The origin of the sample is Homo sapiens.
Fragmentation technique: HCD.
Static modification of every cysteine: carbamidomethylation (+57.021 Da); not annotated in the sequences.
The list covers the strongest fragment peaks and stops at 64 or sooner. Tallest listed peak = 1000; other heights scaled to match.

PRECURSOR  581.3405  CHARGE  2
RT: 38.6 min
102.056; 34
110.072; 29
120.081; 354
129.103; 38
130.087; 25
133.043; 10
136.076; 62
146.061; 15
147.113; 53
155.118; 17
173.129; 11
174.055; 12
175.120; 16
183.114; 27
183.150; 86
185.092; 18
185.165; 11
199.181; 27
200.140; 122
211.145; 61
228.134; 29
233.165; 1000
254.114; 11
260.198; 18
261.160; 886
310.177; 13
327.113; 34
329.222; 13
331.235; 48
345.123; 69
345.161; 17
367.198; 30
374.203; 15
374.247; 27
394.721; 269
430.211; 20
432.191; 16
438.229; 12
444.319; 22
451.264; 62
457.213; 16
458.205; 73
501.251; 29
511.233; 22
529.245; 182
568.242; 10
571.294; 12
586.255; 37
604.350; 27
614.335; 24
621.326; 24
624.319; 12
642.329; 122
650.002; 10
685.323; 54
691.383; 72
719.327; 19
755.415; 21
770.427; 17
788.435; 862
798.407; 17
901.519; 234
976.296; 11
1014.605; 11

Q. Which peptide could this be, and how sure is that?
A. FIIPSCIAIK
Certainty: almost certain, 99%

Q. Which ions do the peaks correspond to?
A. 147.113 = y1, 260.198 = y2, 331.235 = y3, 444.319 = y4, 604.350 = y5, 691.383 = y6, 788.435 = y7, 394.721 = y7^2+, 901.519 = y8, 451.264 = y8^2+, 1014.605 = y9, 261.160 = b2, 374.247 = b3, 129.103 = y1-H2O, 130.087 = y1-NH3, 770.427 = y7-H2O, 233.165 = a2, 183.150 = internal IP-CO, 185.092 = internal PS, 211.145 = internal IP, 327.113 = internal PSC-H2O, 345.123 = internal PSC, 345.161 = internal CIA, 432.191 = internal SCIA, 458.205 = internal IPSC, 529.245 = internal PSCIA, 642.329 = internal PSCIAI, 120.081 = Imm-F, 133.043 = Imm-C(cam)

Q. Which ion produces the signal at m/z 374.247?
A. Identity of m/z 374.247: b3 - the first 3 residues (FII), charge 1+.

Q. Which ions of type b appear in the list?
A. b2 and b3.

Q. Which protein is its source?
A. Actin-related protein 3 (ACTR3, P61158), residues 29 to 38.

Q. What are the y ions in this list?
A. y1, y2, y3, y4, y5, y6, y7, y8 and y9.